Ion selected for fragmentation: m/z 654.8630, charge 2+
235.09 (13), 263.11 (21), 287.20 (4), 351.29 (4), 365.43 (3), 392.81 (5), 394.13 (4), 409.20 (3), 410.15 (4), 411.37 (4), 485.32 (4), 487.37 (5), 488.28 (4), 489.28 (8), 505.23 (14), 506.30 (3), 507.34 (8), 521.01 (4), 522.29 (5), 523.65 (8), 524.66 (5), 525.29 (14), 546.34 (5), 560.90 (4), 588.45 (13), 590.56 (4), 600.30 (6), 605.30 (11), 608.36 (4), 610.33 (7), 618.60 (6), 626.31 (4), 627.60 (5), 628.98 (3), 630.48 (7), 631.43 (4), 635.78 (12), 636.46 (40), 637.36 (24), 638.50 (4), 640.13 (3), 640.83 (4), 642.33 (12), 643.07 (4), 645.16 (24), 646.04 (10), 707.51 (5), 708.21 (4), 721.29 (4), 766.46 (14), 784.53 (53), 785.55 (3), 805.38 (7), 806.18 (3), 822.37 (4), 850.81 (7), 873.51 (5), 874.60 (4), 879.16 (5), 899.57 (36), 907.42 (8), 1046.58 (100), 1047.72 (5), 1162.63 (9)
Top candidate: VYFDPVTGGLLK, high
Mods: none
Formula: C63H97N13O17
Theoretical neutral mass: 1307.7125 Da
Share of listed intensity explained: 50%
Cleavages seen: 6 of 11
Observed mass: 1307.711 Da
Residues the ladder does not order: V1-Y2, P5-V6, G8-L11
Fragment annotation:
235.09 13 a2
263.11 21 b2
287.20 4 none
351.29 4 none
365.43 3 none
392.81 5 y8^2
394.13 4 none
409.20 3 none
410.15 4 b3
411.37 4 none
485.32 4 none
487.37 5 y5
488.28 4 none
489.28 8 none
505.23 14 none
506.30 3 none
507.34 8 b4-18
521.01 4 none
522.29 5 none
523.65 8 none
524.66 5 none
525.29 14 b4
546.34 5 none
560.90 4 none
588.45 13 y6
590.56 4 none
600.30 6 none
605.30 11 y11^2 or b5-17
608.36 4 none
610.33 7 none
618.60 6 none
626.31 4 none
627.60 5 none
628.98 3 none
630.48 7 none
631.43 4 none
635.78 12 none
636.46 40 none
637.36 24 none
638.50 4 none
640.13 3 none
640.83 4 none
642.33 12 none
643.07 4 none
645.16 24 none
646.04 10 none
707.51 5 none
708.21 4 none
721.29 4 b6
766.46 14 y8-18
784.53 53 y8
785.55 3 y8 13C
805.38 7 none
806.18 3 none
822.37 4 b7
850.81 7 none
873.51 5 none
874.60 4 none
879.16 5 none
899.57 36 y9
907.42 8 none
1046.58 100 y10
1047.72 5 y10 13C
1162.63 9 b11

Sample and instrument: This sample is of Bacteroides thetaiotaomicron origin. Sample conditions: strain: 3731. Protease for the digest: trypsin. Instrument used: LTQ Orbitrap Classic. Fragment m/z values are accurate only to about 0.5.